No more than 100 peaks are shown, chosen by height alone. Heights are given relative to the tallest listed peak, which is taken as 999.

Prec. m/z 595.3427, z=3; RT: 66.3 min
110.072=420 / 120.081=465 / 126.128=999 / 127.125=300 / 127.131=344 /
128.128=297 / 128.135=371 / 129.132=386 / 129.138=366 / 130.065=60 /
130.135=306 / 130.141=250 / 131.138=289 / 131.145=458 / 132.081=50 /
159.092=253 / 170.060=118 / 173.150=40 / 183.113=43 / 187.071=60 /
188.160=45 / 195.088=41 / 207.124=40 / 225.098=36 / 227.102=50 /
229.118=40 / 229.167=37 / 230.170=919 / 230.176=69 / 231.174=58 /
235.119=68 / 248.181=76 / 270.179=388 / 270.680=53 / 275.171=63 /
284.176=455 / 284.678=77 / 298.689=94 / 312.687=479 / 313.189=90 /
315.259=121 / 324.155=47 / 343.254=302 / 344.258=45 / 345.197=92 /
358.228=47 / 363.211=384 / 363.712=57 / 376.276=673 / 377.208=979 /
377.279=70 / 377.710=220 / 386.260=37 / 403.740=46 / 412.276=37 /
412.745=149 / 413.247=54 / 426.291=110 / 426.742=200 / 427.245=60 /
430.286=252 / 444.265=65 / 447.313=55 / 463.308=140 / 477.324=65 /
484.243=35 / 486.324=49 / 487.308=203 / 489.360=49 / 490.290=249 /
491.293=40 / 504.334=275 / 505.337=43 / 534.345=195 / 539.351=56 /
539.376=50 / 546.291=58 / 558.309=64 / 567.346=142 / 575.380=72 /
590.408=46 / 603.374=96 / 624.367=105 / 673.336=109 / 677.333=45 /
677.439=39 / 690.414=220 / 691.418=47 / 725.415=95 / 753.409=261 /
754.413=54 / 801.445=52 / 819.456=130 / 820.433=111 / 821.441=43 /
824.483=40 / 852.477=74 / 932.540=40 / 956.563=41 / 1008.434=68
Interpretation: (+229.16)-ISHGEVLEWQK(+229.16) (high, 99%)
Precursor error: +1.6 ppm
Intensity explained: 73%
Backbone bonds with an ion: 10 of 10
Neutral mass: 1783.006 Da
Order taken from the database: none
Ion assignments:
H immonium	110.072
reporter	126.128
reporter	127.125
reporter	127.131
reporter	128.128
reporter	128.135
reporter	129.132
reporter	129.138
reporter	130.135
reporter	130.141
reporter	131.138
reporter	131.145
W immonium	159.092
internal GE	187.071
internal HG	195.088
internal SH	225.098
internal EV	229.118
whole tag	230.170
whole tag 13C	231.174
b3-H2O++	275.171
b3++	284.176
b3++ 13C	284.678
b4++	312.687
b4++ 13C	313.189
a1	315.259
b1	343.254
b1 13C	344.258
y1	376.276
b5++	377.208
y1 13C	377.279
b5++ 13C	377.710
b2-H2O	412.276
b6++	426.742
b6++ 13C	427.245
b2	430.286
y2-H2O	486.324
y2-NH3	487.308
y2	504.334
y2 13C	505.337
a3	539.351
b3	567.346
b4	624.367
y3	690.414
y3 13C	691.418
a5	725.415
b5	753.409
b5 13C	754.413
y4-H2O	801.445
y4	819.456
a6	824.483
b6	852.477
y5	932.540

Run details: The biological material was derived from Homo sapiens. Sample conditions: run type: fraction series; material: cells; fraction: 4. The digestion used trypsin. The spectra come from Q Exactive HF, and fragmentation was by HCD.